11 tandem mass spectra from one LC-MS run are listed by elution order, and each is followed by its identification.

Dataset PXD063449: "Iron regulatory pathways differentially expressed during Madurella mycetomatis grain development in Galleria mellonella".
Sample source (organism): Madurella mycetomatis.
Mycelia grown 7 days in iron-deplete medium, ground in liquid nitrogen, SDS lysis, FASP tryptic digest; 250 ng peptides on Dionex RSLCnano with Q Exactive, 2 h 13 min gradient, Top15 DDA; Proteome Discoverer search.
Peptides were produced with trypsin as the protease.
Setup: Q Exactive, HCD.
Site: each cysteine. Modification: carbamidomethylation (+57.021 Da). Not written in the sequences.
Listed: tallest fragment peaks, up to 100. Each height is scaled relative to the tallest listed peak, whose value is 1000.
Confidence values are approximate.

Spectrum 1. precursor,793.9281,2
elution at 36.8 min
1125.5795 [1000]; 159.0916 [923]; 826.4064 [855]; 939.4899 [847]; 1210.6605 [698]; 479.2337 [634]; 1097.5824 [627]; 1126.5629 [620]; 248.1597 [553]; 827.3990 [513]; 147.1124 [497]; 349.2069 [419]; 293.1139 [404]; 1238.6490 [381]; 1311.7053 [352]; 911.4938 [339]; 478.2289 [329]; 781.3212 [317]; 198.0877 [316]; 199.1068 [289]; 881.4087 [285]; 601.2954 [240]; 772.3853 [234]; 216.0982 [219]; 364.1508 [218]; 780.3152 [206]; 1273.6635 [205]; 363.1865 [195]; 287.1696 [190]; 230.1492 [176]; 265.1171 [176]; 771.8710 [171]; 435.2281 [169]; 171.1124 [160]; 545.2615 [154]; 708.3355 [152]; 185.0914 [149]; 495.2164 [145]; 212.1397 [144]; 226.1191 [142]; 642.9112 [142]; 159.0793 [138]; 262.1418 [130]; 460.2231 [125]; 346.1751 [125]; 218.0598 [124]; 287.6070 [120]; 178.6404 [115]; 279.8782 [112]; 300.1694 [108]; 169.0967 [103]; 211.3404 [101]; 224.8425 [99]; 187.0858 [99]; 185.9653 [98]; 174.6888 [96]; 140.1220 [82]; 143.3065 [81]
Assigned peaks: 147.1124 y1, 248.1597 y2, 349.2069 y3, 159.0793 b2, 216.0982 b3, 826.4064 b8, 939.4899 b9, 1125.5795 b10, 1238.6490 b11, 230.1492 y2-H2O, 198.0877 b3-H2O, 911.4938 a9, 1210.6605 a11, 159.0916 imm(W)
Leading candidate: ASGVPREEIWLTTK, 99%
PTMs: none

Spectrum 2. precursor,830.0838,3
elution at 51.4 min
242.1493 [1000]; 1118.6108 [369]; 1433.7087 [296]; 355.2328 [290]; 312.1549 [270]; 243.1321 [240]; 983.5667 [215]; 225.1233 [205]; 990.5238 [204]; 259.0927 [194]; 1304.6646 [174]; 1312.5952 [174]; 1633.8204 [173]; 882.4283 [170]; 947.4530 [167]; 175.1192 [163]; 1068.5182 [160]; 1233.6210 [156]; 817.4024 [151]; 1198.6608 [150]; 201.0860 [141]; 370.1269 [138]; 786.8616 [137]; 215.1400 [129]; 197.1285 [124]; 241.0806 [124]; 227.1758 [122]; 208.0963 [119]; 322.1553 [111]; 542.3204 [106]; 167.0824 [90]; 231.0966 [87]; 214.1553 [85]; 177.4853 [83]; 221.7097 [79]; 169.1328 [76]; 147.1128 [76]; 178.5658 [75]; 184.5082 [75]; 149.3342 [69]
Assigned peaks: 147.1128 y1, 990.5238 y8, 1118.6108 y9, 1233.6210 y10, 1304.6646 y11, 1433.7087 y12, 1633.8204 y14, 817.4024 y14^2+, 242.1493 b2, 355.2328 b3, 225.1233 b2-NH3, 214.1553 a2, 197.1285 int(TL-H2O), 201.0860 int(EA), 215.1400 int(TL), 227.1758 int(LL), 231.0966 int(ET), 241.0806 int(EE-H2O), 243.1321 int(LE), 259.0927 int(EE)
Leading candidate: LQLLEEEAEEADKTLRETNEK, 90%
PTMs: none

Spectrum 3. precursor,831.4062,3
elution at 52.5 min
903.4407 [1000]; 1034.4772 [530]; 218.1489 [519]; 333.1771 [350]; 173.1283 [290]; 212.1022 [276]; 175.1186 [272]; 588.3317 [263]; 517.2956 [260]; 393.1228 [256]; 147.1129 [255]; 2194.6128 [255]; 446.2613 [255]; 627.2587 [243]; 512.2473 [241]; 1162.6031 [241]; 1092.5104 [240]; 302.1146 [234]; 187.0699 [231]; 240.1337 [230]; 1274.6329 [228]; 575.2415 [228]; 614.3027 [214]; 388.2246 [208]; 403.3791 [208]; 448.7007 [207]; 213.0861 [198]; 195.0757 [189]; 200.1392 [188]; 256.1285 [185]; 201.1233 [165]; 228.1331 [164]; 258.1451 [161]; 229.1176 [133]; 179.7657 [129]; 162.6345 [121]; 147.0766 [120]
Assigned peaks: 147.1129 y1, 218.1489 y2, 333.1771 y3, 446.2613 y4, 517.2956 y5, 588.3317 y6, 903.4407 y9, 1034.4772 y10, 200.1392 y2-H2O, 201.1233 y2-NH3, 627.2587 b5-H2O, 187.0699 int(GE), 228.1331 int(VQ), 229.1176 int(ID), 240.1337 int(EK-H2O), 258.1451 int(EK)
Leading candidate: EEEKETLVTVQTAMGEEAAIDAK, 90%
PTMs: none

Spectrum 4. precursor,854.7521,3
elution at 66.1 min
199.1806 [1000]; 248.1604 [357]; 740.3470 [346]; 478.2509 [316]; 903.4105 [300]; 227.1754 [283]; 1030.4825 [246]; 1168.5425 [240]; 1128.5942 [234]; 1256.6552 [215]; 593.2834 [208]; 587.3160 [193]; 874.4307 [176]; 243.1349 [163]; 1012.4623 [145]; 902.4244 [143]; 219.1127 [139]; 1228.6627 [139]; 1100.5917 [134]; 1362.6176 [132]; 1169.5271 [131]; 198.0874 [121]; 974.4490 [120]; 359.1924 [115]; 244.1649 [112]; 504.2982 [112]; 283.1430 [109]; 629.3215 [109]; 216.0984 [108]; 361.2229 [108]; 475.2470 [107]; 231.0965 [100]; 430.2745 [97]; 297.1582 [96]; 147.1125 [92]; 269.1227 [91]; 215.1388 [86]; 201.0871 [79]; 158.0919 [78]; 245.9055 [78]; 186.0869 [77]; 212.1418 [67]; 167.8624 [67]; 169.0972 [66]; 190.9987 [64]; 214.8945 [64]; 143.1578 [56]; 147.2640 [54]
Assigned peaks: 147.1125 y1, 248.1604 y2, 478.2509 y4, 593.2834 y5, 740.3470 y6, 903.4105 y7, 974.4490 y8, 1168.5425 y20^2+, 227.1754 b2, 1128.5942 b10, 1256.6552 b11, 359.1924 y3-H2O, 199.1806 a2, 1100.5917 a10, 1228.6627 a11, 158.0919 int(AN-CO), 186.0869 int(AN), 215.1388 int(TL), 219.1127 int(FA), 231.0965 int(TE), 243.1349 int(IE)
Leading candidate: IIESTLREGEQFANAYFDTETK, 90%
PTMs: none

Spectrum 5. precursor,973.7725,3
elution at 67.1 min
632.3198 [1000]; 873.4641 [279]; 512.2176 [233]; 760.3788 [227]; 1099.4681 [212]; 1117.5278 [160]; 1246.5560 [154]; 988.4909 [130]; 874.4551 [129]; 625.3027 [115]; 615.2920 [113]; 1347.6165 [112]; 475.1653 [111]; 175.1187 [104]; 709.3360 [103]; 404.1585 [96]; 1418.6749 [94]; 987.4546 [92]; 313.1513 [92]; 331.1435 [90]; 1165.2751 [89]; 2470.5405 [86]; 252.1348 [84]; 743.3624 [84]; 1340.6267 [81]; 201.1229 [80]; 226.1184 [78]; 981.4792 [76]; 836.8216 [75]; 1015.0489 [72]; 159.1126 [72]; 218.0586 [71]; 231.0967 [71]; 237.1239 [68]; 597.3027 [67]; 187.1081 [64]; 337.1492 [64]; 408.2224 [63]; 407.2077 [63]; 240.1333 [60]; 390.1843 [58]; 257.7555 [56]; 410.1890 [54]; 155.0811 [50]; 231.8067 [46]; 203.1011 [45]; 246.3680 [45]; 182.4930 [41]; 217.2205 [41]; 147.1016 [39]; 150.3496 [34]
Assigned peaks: 175.1187 y1, 407.2077 y3, 632.3198 y5, 760.3788 y6, 873.4641 y7, 988.4909 y8, 1117.5278 y9, 1347.6165 y11, 187.1081 b2, 404.1585 b4, 390.1843 y3-NH3, 615.2920 y5-NH3, 226.1184 b3-H2O, 159.1126 a2, 155.0811 int(PG), 203.1011 int(TE-CO), 218.0586 int(GC), 231.0967 int(TE), 252.1348 int(PPG), 331.1435 int(GCI), 475.1653 int(TEED), 512.2176 int(PPGME), 625.3027 int(PPGMEL)
Leading candidate: SVGCIVDGCPPGMELTEEDIQPQMTR, 90%
PTMs: only the fixed ones

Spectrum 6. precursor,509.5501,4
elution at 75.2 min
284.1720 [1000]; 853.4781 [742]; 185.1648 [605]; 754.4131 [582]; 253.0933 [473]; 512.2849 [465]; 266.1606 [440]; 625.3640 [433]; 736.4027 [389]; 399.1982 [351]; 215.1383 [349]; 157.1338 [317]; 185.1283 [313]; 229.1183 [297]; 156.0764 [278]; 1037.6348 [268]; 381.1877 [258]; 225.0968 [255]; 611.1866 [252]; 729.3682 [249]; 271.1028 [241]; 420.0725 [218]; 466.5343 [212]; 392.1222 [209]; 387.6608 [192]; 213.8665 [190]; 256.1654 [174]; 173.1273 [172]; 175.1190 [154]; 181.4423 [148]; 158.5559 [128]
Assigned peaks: 284.1720 y2, 399.1982 y3, 512.2849 y4, 625.3640 y5, 754.4131 y6, 853.4781 y7, 266.1606 y2-H2O, 381.1877 y3-H2O, 736.4027 y6-H2O, 185.1648 a2, 157.1338 int(LA-CO), 185.1283 int(LA), 225.0968 int(DH-CO), 229.1183 int(VE), 253.0933 int(DH), 256.1654 int(LAA)
Leading candidate: VLKLESGSLAAIVEIIDHK, 90%
PTMs: none

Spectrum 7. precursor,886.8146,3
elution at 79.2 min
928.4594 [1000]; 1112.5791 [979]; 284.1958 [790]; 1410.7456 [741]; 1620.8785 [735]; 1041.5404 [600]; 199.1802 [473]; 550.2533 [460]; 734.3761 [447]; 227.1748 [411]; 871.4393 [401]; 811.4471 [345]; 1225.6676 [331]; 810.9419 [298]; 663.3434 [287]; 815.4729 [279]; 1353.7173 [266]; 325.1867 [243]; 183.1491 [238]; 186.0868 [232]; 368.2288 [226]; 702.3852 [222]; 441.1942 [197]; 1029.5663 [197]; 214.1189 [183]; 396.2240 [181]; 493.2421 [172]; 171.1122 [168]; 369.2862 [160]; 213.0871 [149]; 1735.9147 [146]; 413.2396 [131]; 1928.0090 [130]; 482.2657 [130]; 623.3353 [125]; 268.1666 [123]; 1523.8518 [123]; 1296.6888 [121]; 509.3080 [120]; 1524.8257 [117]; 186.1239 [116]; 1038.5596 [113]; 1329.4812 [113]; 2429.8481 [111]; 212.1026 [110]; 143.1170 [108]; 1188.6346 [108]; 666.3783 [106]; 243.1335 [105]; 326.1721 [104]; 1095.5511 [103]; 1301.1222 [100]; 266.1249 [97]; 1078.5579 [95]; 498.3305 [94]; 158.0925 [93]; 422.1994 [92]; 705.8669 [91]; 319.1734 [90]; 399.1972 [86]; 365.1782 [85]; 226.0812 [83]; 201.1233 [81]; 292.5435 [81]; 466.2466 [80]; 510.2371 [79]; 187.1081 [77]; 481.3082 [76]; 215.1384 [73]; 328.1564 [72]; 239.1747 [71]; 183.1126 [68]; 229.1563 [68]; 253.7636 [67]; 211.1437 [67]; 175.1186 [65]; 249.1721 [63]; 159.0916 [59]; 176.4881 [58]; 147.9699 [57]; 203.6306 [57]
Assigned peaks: 175.1186 y1, 319.1734 y3, 493.2421 y5, 550.2533 y6, 663.3434 y7, 734.3761 y8, 871.4393 y9, 928.4594 y10, 1041.5404 y11, 1112.5791 y12, 1225.6676 y13, 1296.6888 y14, 1353.7173 y15, 1410.7456 y16, 705.8669 y16^2+, 1523.8518 y17, 1620.8785 y18, 810.9419 y18^2+, 227.1748 b2, 284.1958 b3, 1038.5596 b10, 158.0925 y1-NH3, 1095.5511 y12-NH3, 623.3353 b6-NH3, 199.1802 a2, 143.1170 int(LG-CO), 171.1122 int(LG), 183.1491 int(PL-CO), 186.0868 int(NA), 186.1239 int(NV-CO), 211.1437 int(PL), 212.1026 int(NP), 214.1189 int(NV), 215.1384 int(LE-CO), 243.1335 int(LE), 266.1249 int(GHA), 268.1666 int(PLG), 325.1867 int(NPL), 396.2240 int(PLGGA), 399.1972 int(NANV), 413.2396 int(LGLE), 509.3080 int(PLGGAI), 811.4471 y18^2+ iso1
Leading candidate: ILGLENANVNPLGGAIALGHALGSSGSR, 99%
PTMs: none

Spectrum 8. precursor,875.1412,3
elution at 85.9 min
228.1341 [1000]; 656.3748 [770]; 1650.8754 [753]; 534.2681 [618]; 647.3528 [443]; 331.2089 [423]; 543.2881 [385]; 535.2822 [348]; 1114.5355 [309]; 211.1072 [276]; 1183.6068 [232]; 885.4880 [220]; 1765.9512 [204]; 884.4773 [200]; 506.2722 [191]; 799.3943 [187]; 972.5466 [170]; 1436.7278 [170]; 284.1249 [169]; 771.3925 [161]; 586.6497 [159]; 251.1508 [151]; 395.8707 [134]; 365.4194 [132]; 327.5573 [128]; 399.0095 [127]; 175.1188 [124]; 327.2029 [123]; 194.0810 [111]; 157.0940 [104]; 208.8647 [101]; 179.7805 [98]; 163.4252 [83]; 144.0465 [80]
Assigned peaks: 175.1188 y1, 331.2089 y3, 543.2881 y5, 656.3748 y6, 771.3925 y7, 884.4773 y8, 1114.5355 y10, 1650.8754 y15, 228.1341 b2, 327.2029 b3, 1436.7278 y13-H2O, 211.1072 b2-NH3, 251.1508 int(LH), 284.1249 int(PAD), 534.2681 int(PADLH), 647.3528 int(PADLHL), 885.4880 y8 iso1
Leading candidate: VQVPADLHLPVQIVDDIDLPDVGR, 90%
PTMs: none

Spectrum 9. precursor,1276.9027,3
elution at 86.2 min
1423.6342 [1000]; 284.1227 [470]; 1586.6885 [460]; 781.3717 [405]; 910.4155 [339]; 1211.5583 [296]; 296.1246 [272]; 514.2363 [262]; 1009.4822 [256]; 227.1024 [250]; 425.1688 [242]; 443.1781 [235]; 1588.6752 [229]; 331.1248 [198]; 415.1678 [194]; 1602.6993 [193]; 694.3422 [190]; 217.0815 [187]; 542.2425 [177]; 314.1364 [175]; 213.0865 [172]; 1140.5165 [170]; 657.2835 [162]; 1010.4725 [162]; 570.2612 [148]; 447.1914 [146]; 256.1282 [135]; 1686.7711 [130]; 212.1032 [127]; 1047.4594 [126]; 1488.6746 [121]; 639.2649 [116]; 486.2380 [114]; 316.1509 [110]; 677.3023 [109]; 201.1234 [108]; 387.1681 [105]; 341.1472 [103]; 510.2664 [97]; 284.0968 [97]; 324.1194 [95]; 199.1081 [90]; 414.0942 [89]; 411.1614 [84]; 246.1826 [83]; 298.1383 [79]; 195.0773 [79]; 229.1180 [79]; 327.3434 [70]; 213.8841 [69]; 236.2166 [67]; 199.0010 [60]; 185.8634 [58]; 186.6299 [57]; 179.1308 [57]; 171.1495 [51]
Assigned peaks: 246.1826 y2, 694.3422 y6, 781.3717 y7, 910.4155 y8, 1009.4822 y9, 1140.5165 y10, 1211.5583 y11, 1423.6342 y13, 1586.6885 y14, 217.0815 b2, 331.1248 b3, 657.2835 b7, 1602.6993 b16, 199.1081 int(PE-CO), 201.1234 int(EV-CO), 212.1032 int(NP), 213.0865 int(PD), 227.1024 int(PE), 229.1180 int(EV), 256.1282 int(PAS), 284.1227 int(PDA), 296.1246 int(PES-H2O), 298.1383 int(SEV-H2O), 314.1364 int(PES), 316.1509 int(SEV), 341.1472 int(ENP), 443.1781 int(PESE), 447.1914 int(MVES), 514.2363 int(PDAMV), 542.2425 int(PESEV)
Leading candidate: SENPASAEGGFLNDVNPESEVVYPDAMVESGFDEVK, 90%
PTMs: none

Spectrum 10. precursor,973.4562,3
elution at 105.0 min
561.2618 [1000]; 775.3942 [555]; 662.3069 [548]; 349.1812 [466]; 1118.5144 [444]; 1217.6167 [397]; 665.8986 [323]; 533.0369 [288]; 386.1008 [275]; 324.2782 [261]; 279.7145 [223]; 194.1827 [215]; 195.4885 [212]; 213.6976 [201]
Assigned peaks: 349.1812 y3, 561.2618 y5, 662.3069 y6, 775.3942 y7, 1118.5144 y10
Leading candidate: FEFGLDEETDEIYLVDEVLTPDSSR, 90%
PTMs: none

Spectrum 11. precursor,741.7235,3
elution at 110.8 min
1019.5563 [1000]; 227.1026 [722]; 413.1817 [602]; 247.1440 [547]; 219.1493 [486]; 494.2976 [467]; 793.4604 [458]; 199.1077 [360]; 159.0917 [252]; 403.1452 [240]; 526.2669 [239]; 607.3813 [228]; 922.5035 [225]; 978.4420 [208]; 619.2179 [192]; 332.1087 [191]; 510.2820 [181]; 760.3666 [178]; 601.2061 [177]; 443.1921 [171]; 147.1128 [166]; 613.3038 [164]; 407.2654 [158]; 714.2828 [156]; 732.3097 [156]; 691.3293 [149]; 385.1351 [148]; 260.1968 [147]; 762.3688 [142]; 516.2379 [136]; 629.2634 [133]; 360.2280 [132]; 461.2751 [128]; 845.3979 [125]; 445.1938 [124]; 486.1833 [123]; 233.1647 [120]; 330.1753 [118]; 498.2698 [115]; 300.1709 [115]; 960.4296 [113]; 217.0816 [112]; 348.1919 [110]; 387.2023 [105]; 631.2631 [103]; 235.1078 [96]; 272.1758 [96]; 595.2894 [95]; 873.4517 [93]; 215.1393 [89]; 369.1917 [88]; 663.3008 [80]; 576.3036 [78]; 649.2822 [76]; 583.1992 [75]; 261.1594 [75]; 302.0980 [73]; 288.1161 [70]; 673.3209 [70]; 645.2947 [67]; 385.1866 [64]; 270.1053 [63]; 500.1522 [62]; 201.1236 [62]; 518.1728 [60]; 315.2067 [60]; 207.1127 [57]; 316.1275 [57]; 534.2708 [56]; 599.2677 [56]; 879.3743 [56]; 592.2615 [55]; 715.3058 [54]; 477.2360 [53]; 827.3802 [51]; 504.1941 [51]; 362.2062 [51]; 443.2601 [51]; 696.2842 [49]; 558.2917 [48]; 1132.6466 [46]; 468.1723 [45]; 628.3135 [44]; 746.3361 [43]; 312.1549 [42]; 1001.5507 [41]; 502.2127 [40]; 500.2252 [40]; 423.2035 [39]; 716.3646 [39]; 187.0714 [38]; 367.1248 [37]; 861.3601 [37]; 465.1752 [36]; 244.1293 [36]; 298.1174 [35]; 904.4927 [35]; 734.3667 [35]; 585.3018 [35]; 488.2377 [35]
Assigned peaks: 147.1128 y1, 260.1968 y2, 407.2654 y3, 494.2976 y4, 607.3813 y5, 793.4604 y6, 922.5035 y7, 1019.5563 y8, 510.2820 y8^2+, 1132.6466 y9, 247.1440 b2, 360.2280 b3, 461.2751 b4, 576.3036 b5, 691.3293 b6, 762.3688 b7, 978.4420 b9, 904.4927 y7-H2O, 1001.5507 y8-H2O, 558.2917 b5-H2O, 673.3209 b6-H2O, 845.3979 b8-H2O, 960.4296 b9-H2O, 219.1493 a2, 734.3667 a7, 187.0714 int(DA), 199.1077 int(PE-CO), 201.1236 int(LS), 207.1127 int(SF-CO), 215.1393 int(IT), 217.0816 int(TD), 227.1026 int(PE), 233.1647 int(FI-CO), 235.1078 int(SF), 261.1594 int(FI), 272.1758 int(WL-CO), 298.1174 int(EW-H2O), 300.1709 int(WL), 302.0980 int(DDA), 316.1275 int(EW), 332.1087 int(TDD), 348.1919 int(LSF), 362.2062 int(FIT), 369.1917 int(WLS-H2O), 387.2023 int(WLS), 403.1452 int(TDDA), 413.1817 int(PEW), 445.1938 int(ITDD), 477.2360 int(FITD), 526.2669 int(IPEW), 534.2708 int(WLSF), 760.3666 int(PEWLSF), 159.0917 imm(W)
Leading candidate: VFITDDATDLIPEWLSFIK, 99%
PTMs: none